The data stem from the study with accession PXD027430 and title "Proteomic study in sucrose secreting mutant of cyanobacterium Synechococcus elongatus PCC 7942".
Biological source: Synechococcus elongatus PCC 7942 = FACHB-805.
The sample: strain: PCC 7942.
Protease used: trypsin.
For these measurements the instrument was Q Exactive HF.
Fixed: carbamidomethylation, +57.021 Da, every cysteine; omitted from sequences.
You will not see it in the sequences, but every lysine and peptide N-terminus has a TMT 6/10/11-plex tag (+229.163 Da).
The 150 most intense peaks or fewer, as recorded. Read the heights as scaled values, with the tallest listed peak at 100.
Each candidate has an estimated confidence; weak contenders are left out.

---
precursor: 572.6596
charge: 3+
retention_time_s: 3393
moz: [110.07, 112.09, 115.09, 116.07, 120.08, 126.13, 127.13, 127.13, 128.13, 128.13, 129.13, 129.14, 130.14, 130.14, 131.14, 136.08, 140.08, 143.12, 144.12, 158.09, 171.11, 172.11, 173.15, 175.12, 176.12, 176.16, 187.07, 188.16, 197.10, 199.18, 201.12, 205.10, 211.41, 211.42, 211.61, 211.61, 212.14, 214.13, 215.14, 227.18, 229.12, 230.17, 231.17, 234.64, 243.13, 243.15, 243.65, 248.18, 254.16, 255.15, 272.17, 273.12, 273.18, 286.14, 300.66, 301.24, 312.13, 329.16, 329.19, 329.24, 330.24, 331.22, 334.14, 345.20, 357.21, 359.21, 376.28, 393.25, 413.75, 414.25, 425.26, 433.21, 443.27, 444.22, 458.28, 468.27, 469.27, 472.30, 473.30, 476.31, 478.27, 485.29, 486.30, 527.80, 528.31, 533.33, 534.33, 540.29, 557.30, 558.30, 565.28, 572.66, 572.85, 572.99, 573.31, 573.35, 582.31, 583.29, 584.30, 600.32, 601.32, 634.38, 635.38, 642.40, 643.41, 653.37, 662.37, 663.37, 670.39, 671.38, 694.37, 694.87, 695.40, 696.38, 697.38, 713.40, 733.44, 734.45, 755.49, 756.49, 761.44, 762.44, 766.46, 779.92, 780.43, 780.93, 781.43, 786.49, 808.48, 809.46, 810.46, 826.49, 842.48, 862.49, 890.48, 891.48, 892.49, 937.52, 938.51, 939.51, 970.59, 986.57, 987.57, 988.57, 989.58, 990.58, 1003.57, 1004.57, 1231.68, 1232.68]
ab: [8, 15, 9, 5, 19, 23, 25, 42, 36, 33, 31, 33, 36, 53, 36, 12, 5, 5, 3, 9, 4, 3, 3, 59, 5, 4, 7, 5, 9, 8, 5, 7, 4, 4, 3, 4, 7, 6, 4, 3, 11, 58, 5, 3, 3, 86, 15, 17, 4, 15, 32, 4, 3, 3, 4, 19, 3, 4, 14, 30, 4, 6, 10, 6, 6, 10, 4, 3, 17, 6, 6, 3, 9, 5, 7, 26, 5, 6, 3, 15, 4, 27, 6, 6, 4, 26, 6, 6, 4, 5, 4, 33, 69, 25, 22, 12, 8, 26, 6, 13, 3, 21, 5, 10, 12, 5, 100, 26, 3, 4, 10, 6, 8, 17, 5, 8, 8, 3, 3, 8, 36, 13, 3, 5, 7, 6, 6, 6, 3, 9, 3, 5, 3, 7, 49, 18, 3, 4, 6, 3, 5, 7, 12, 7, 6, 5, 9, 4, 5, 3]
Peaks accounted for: {"112.09": "immonium R-17", "120.08": "immonium F", "126.13": "reporter", "127.13": "reporter", "127.13": "reporter", "128.13": "reporter", "128.13": "reporter", "129.13": "reporter", "129.14": "reporter", "130.14": "reporter", "130.14": "reporter", "131.14": "reporter", "158.09": "y(1)-17", "175.12": "y(1)", "176.12": "y(1) iso1", "187.07": "int GE", "199.18": "int LI-28", "201.12": "int EV-28", "205.10": "int FG", "214.13": "int GR", "215.14": "int EL-28", "227.18": "int LI", "229.12": "int EV", "230.17": "intact tag", "231.17": "intact tag iso1", "234.64": "y(4)-17^2", "243.13": "int EL", "243.15": "y(4)^2", "243.65": "y(4)^2 iso1", "254.16": "y(2)-18", "255.15": "y(2)-17", "272.17": "y(2)", "273.18": "y(2) iso1", "286.14": "int GEV", "300.66": "y(5)^2", "301.24": "a(1)", "329.16": "int DGR", "329.24": "b(1)", "330.24": "b(1) iso1", "334.14": "int FGE", "357.21": "y(6)^2", "413.75": "y(7)^2", "414.25": "y(7)^2 iso1", "433.21": "int FGEV", "468.27": "y(4)-17", "469.27": "y(4)-17 iso1", "476.31": "b(2)", "478.27": "y(8)^2", "485.29": "y(4)", "486.30": "y(4) iso1", "527.80": "y(9)^2", "528.31": "y(9)^2 iso1", "533.33": "b(3)", "534.33": "b(3) iso1", "572.66": "precursor^3", "572.99": "precursor^3 iso1", "582.31": "y(5)-18", "583.29": "y(5)-17", "584.30": "y(5)-17 iso1", "600.32": "y(5)", "601.32": "y(5) iso1", "634.38": "a(4)", "635.38": "a(4) iso1", "662.37": "b(4)", "663.37": "b(4) iso1", "694.37": "y(12)^2", "694.87": "y(12)^2 iso1", "695.40": "y(6)-18", "696.38": "y(6)-17", "697.38": "y(6)-17 iso1", "713.40": "y(6)", "733.44": "a(5)", "734.45": "a(5) iso1", "761.44": "b(5)", "762.44": "b(5) iso1", "808.48": "y(7)-18", "809.46": "y(7)-17", "810.46": "y(7)-17 iso1", "826.49": "y(7)", "862.49": "a(6)", "890.48": "b(6)", "891.48": "b(6) iso1", "892.49": "b(6) iso2", "937.52": "y(8)-18", "938.51": "y(8)-17", "939.51": "y(8)-17 iso1", "1003.57": "b(7)", "1004.57": "b(7) iso1", "1231.68": "b(9)", "1232.68": "b(9) iso1"}
Best candidate: VFGEVELIDGRPR
Posterior probability: 99%
Modifications: only the fixed ones; Elemental formula: C74[13C]4H127N20[15N]O22; Error: +0.0 ppm; Intensity explained: 77%; Bond coverage: 11 of 12; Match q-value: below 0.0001; Protein match: Cyclic nucleotide-binding domain (cNMP-BD) protein (Synpcc7942_0235, Q31RQ2); Position in protein: 52-64; Protein's organism: Synechococcus elongatus; Stretches of unproven order: G10-R11